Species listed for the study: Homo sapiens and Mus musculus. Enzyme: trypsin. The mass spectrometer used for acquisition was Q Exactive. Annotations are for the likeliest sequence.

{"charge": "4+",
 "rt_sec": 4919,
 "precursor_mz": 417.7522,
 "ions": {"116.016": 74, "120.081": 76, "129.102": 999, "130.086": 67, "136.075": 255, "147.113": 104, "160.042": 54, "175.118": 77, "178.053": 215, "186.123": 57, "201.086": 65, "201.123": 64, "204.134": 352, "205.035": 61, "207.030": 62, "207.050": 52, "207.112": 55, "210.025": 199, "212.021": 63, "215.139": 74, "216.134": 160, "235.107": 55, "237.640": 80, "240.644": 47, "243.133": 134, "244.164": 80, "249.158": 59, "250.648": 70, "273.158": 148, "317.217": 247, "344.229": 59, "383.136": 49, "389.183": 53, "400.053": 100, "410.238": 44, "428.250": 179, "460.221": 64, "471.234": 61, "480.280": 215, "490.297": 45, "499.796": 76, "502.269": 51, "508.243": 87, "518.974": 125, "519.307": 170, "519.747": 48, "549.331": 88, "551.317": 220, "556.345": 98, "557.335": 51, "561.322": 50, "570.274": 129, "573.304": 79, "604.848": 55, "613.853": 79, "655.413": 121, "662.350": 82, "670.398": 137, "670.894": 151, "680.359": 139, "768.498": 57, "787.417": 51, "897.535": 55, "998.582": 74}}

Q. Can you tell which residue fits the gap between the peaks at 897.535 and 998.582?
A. The spacing comes out at 101.047. That corresponds to threonine (T), residue mass 101.048.

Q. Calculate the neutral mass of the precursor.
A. 1666.980 Da = 4 × (m/z − 1.00728).

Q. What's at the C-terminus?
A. K (lysine).

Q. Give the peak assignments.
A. 147.11 is y1 +K, 244.16 is y2 +P, 428.25 is y4 +PS, 556.35 is y5 +K, 655.41 is y6 +V, 768.50 is y7 +I, 897.54 is y8 +E, 998.58 is y9 +T, 499.80 is y9²⁺, 549.33 is y10²⁺ +V, 613.85 is y11²⁺ +E, 670.40 is y12²⁺ +L, 518.97 is y14³⁺ +SK, 201.12 is b2 +IS, 129.10 is y1-H2O, 130.09 is y1-NH3, 410.24 is y4-H2O, 604.85 is y11-H2O²⁺, 519.31 is y14³⁺+i, 670.89 is y12²⁺+i

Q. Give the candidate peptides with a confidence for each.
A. ISKLEVTEIVKPSPK
How sure: 99%
Apparently also in the isolation window: MKEIAEAYLGK/3 at m/z 418.22, with 204.13 is y2, 317.22 is y3, 389.18 is b3, 480.28 is y4, 502.27 is b4, 551.32 is y5, 573.30 is b5, 680.36 is y6